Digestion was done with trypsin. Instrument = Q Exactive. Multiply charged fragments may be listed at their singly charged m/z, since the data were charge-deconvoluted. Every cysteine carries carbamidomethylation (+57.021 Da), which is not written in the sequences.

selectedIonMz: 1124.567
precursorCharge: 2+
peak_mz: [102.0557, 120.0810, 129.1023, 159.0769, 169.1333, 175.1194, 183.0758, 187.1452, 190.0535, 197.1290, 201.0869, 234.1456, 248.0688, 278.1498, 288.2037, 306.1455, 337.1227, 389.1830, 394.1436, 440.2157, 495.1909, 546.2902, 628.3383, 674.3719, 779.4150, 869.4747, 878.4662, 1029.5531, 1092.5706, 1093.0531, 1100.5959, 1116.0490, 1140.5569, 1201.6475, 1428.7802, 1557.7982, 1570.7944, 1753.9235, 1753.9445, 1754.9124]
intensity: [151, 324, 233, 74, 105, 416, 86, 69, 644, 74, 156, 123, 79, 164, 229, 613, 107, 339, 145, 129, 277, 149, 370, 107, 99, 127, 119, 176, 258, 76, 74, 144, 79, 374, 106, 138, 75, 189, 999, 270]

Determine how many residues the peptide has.
Length: 19 residues.

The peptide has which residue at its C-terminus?
Arginine (R).

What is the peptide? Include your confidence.
[+42.0106]-M[+15.9949]FGTPVENLTANQIKEELR
ID confidence: 99%

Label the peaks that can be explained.
y1 175.12; y2 288.20; y4 546.29; y8 1029.55; y9 1100.60; y10 1201.65; y12 1428.78; y13^2 779.42; y15 1753.94; b1 190.05; b2 337.12; b3 394.14; b4 495.19; precursor-CH4SO^2 1092.57; precursor-NH3^2 1116.05; internal GT 159.08; internal PV-CO 169.13; internal PV 197.13; internal FGT 306.15; internal PVEN 440.22; immonium E 102.06; immonium F 120.08

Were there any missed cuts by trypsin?
1, namely after K15.

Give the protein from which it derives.
Lysophospholipase, putative (Tb08.11J15.160, D6XM23), residues 1 to 19.